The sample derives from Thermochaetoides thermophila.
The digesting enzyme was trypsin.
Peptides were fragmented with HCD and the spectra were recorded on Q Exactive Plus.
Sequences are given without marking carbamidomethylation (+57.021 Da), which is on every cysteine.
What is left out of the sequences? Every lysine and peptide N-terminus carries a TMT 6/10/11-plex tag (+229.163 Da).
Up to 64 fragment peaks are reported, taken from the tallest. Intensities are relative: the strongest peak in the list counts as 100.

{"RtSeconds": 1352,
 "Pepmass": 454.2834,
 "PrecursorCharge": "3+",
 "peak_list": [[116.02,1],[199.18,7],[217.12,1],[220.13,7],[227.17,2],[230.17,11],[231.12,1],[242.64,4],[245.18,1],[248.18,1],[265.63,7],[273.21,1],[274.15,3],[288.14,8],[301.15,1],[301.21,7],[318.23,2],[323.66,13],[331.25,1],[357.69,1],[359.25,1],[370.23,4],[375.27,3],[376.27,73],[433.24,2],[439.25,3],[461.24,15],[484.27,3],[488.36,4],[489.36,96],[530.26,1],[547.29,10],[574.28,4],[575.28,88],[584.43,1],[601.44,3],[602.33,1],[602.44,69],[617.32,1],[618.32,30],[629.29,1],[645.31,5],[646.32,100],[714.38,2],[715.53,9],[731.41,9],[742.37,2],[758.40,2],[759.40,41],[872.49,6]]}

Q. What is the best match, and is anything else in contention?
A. ACNALLLK
Match confidence: 0.99
Next best: none

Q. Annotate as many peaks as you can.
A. 376.27 (y1), 489.36 (y2), 245.18 (y2^2), 602.44 (y3), 715.53 (y4), 301.21 (b1), 461.24 (b2), 575.28 (b3), 646.32 (b4), 759.40 (b5), 872.49 (b6), 359.25 (y1-NH3), 584.43 (y3-H2O), 629.29 (b4-NH3), 742.37 (b5-NH3), 273.21 (a1), 433.24 (a2), 547.29 (a3), 618.32 (a4), 731.41 (a5), 199.18 (LL-CO internal), 227.17 (LL internal), 230.17 (tag ion)